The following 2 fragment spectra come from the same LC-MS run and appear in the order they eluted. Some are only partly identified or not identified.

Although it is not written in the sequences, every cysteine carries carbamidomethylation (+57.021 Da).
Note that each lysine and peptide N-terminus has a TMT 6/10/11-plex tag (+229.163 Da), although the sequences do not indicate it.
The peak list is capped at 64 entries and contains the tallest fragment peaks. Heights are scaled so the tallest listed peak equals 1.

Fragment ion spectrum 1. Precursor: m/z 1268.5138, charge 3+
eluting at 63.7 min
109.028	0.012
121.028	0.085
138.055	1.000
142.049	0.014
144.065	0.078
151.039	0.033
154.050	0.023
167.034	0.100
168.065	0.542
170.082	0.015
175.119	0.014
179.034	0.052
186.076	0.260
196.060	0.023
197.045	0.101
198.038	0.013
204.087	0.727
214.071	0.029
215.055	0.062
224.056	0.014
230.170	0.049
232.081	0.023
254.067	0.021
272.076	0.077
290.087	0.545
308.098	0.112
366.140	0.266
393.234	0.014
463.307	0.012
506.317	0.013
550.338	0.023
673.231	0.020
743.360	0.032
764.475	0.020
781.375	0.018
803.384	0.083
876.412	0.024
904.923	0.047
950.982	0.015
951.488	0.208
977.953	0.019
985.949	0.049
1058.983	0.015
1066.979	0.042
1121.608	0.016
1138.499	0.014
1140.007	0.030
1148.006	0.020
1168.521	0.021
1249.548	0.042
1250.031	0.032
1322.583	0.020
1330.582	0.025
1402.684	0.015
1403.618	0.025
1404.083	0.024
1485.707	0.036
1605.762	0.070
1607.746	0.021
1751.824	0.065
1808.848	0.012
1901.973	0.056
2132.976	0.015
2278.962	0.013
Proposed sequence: not identified

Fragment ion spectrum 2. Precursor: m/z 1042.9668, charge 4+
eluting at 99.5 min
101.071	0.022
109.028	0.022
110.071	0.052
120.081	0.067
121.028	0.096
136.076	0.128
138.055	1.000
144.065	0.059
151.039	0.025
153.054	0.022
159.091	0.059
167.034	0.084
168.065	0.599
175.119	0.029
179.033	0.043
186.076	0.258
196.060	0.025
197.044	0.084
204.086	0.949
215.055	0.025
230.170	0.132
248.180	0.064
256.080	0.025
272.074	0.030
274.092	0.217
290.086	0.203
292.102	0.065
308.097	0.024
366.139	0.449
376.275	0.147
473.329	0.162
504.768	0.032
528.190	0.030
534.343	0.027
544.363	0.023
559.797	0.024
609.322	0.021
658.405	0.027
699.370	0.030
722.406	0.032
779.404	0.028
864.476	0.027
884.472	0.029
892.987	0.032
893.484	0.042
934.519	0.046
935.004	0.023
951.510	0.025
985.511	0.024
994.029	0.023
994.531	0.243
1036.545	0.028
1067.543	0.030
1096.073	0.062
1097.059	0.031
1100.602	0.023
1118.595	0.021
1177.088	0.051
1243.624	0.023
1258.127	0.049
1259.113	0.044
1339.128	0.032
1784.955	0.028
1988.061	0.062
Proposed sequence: TFMLAASWNGTK plus an N-glycan near 2384 Da; its composition is open
ID confidence: 90%
Peak annotations: {"imm. F": 120.081, "HexNAc fragment oxonium": 138.055, "HexNAc fragment oxonium": 144.065, "imm. W": 159.091, "HexNAc-2H2O oxonium": 168.065, "HexNAc-H2O oxonium": 186.076, "HexNAc oxonium": 204.086, "intact tag": 230.170, "NeuAc-H2O oxonium": 274.092, "NeuAc oxonium": 292.102, "HexHexNAc oxonium": 366.139, "y1+": 376.275, "Hex2HexNAc oxonium": 528.190, "y3+": 534.343, "b3+": 609.322, "b4+": 722.406, "b6+": 864.476, "Y0++": 892.987, "Y0++ 13C": 893.484, "b7+": 951.510, "Y1++": 994.531, "Y1+Fuc++": 1067.543, "Y2++": 1096.073, "Y3++": 1177.088, "Y4++": 1258.127, "Y5++": 1339.128, "Y0+": 1784.955, "Y1+": 1988.061}

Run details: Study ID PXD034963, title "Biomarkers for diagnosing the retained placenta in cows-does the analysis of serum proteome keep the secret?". organism=Bos taurus. Sample conditions: material: serum; time: 12-24 h after calving; mixed groups: retained placenta and physiologic puerperium samples plus pooled internal standard. Protein digestion was performed with trypsin. Analysis was carried out on Q Exactive.